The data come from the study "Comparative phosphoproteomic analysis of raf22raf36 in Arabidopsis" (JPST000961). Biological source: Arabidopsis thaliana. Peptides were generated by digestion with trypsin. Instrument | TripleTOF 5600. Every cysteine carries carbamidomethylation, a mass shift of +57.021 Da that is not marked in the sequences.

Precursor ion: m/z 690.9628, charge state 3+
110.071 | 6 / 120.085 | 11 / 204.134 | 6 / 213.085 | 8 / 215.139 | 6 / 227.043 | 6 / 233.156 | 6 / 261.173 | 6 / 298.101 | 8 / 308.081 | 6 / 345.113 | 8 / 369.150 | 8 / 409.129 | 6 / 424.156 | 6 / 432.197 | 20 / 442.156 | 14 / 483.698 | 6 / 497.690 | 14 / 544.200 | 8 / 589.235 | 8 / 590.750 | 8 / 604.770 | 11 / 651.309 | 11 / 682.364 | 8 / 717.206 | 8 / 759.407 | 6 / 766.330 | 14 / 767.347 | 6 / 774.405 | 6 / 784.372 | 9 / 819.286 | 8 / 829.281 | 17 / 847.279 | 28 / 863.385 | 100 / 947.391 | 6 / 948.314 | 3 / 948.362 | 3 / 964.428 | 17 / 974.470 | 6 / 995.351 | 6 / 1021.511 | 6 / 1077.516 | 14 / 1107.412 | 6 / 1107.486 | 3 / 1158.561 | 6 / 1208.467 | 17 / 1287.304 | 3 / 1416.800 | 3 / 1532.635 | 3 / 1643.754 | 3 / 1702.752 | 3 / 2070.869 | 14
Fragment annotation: immonium H (110.071); y_2+ (204.134); int. PD (213.085); int. LT (215.139); b_3-H2O+ (409.129); b_6++ (424.156); y_8++ (432.197); int. PDND (442.156); b_7++ (497.690); y_6+ (651.309); y_7+ (766.330); a_6+ (819.286); b_6-H2O+ (829.281); b_6+ (847.279); y_8+ (863.385); y_9+ (964.428); y_10+ (1077.516); b_9+ (1208.467); precursor+ (2070.869)
Possible identities:
- ECHCM[Oxidation]LFLTPDNDFAGK, 0.90
Mods: oxidation on M5 | Molecular formula: C88H131N23O29S3 | Monoisotopic mass: 2069.8645 Da | Error: +1.0 ppm | Backbone bonds with an ion: 7 of 16 | Neutral mass: 2069.867 Da | Order not shown by the fragments: E1-L6, N12-A15, G16-K17